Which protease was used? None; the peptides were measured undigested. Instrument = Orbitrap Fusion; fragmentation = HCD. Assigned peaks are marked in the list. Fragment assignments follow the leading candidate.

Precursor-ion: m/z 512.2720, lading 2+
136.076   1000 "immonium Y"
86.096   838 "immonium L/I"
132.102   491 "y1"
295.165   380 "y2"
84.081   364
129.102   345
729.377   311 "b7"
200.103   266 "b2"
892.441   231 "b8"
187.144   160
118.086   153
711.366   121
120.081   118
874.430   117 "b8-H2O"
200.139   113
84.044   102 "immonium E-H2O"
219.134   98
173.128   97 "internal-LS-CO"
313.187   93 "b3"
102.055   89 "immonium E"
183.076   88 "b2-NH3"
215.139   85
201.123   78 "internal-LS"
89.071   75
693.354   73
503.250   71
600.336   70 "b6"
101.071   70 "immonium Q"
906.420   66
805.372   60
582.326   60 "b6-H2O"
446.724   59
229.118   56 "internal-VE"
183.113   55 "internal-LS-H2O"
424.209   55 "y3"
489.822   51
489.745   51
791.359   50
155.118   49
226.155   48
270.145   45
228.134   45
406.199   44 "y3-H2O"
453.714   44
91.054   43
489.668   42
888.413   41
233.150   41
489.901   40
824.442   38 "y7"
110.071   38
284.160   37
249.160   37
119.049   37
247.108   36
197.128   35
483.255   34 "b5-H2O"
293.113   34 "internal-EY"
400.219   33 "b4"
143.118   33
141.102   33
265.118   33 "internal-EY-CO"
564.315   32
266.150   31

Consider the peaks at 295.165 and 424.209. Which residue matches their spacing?
The distance between the peaks is 129.044, which fits the residue mass of glutamate (E), 129.043.

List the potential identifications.
AQLSTVEYI
Chance of being right: 0.99

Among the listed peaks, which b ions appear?
b2, b3, b4, b6, b7 and b8.

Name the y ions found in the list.
y1, y2, y3 and y7.

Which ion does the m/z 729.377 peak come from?
mz=729.377; ion=b7; description=the first 7 residues (AQLSTVE), charge 1+

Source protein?
Solute carrier family 25 member 32 (SLC25A32, Q9H2D1), residues 220 to 228.